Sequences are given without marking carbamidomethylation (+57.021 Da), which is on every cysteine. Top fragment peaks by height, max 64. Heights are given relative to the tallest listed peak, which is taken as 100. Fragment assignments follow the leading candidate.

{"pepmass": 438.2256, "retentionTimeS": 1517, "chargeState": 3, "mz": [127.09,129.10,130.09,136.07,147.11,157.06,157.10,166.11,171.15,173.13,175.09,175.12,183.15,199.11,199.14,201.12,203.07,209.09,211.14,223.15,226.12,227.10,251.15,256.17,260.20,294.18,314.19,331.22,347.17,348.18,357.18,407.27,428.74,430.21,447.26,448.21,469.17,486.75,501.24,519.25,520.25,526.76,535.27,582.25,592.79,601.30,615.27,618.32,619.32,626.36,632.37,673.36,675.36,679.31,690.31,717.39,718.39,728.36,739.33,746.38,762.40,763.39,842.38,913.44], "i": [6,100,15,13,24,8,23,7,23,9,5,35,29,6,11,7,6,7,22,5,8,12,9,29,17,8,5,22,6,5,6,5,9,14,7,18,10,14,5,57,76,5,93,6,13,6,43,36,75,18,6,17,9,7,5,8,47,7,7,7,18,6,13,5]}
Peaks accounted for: 175.12 is y1+ +R, 331.22 is y2+ +R, 166.11 is y2++, 430.21 is y6++, 486.75 is y7++ +I, 535.27 is y8++ +P, 357.18 is y8+++, 592.79 is y9++ +D, 314.19 is y2-NH3+, 679.31 is y5-NH3+, 842.38 is y6-NH3+, 526.76 is y8-NH3++, 226.12 is b2-H2O+, 227.10 is b2-NH3+, 739.33 is internal PIYSYD, 136.07 is imm. Y
Top candidate: KDPIYSYDRR [very strong, 99%]
Mods: none
Elemental formula: C58H89N17O18
Error: -1.7 ppm
Protein: Retinal-specific phospholipid-transporting ATPase ABCA4 (ABCA4, P78363)
Location: 356-365
Protein's organism: Homo sapiens
Order taken from the database: Y5-D8
Another precursor seems to contribute: GVVVATGDR (2+), giving 157.10 is b2+, 256.17 is b3+, 347.17 is y3+, 448.21 is y4+, 519.25 is y5+, 618.32 is y6+, 717.39 is y7+

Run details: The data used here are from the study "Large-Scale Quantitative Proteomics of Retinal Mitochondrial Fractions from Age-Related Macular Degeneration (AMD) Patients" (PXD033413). Biological source: Homo sapiens. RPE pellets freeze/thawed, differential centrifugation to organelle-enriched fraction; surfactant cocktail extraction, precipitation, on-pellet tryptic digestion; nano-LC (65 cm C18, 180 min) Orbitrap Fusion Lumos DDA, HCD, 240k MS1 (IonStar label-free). Cleavage enzyme: trypsin. The measurements were made on Orbitrap Fusion Lumos.